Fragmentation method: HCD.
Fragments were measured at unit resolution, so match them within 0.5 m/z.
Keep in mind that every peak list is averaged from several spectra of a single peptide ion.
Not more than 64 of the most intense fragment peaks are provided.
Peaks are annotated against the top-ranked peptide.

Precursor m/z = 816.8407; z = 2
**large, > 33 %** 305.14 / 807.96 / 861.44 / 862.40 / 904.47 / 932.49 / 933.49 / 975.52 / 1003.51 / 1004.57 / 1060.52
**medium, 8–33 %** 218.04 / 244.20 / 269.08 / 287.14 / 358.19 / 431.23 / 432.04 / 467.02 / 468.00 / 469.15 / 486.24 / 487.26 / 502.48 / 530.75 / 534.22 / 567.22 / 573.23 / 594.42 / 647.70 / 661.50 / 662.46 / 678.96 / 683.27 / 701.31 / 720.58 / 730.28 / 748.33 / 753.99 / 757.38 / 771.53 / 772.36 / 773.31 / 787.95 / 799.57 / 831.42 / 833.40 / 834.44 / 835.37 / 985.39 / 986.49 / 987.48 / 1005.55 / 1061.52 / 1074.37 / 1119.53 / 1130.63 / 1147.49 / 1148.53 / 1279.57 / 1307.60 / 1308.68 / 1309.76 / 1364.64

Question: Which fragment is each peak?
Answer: 269.08 = y2; 486.24 = y4; 573.23 = y5; 701.31 = y7; 772.36 = y8; 748.33 = b6; 861.44 = b7; 431.23 = b7^2; 932.49 = b8; 1003.51 = b9; 1060.52 = b10; 530.75 = b10^2; 1147.49 = b11; 1307.60 = b12; 1364.64 = b13; 683.27 = y7-H2O; 730.28 = b6-H2O; 986.49 = b9-NH3; 1130.63 = b11-NH3; 833.40 = a7; 1119.53 = a11; 1279.57 = a12; 807.96 = precursor-H2O^2; 773.31 = y8 M+1; 862.40 = b7 M+1; 933.49 = b8 M+1; 987.48 = b9-NH3 M+1; 1004.57 = b9 M+1; 1061.52 = b10 M+1; 1148.53 = b11 M+1; 1308.68 = b12 M+1

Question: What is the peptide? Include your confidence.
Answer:
1. RC[+57.0215]SEQSLAAGSC[+57.0215]GSY (0.99)

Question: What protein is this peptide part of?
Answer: Uncharacterized protein YdbJ (ydbJ, P0ACW2), residues 74 to 88.

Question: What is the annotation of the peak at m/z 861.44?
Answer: The identity of the m/z 861.44 peak is b7: the first 7 residues (RCSEQSL), charge 1+.

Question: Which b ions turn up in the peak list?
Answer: b6, b7, b8, b9, b10, b11, b12 and b13.

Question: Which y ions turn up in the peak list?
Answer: y2, y4, y5, y7 and y8.